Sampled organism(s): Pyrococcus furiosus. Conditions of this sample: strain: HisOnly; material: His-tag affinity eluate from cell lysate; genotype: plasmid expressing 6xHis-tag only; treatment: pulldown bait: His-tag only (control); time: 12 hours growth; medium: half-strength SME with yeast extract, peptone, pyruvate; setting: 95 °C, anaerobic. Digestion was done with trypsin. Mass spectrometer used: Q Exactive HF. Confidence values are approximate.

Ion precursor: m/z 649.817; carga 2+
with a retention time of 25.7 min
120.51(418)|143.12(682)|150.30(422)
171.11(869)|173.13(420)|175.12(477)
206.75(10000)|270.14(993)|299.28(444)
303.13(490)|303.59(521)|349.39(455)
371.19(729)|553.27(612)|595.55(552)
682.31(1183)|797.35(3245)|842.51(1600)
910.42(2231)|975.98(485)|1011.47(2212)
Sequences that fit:
- SSLTIDEGYASR: firm, 99%
Calculated monoisotopic mass: 1297.6150 Da | Share of listed intensity explained: 40% | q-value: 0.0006 | Observed mass: 1297.619 Da | Residues the ladder does not order: S1-L3, G8-S11
Assignments: 797.35 -> y7 | 910.42 -> y8 | 1011.47 -> y9 | 682.31 -> y6 | 270.14 -> b3-18 | 371.19 -> b4-18 | 553.27 -> y5 | 175.12 -> y1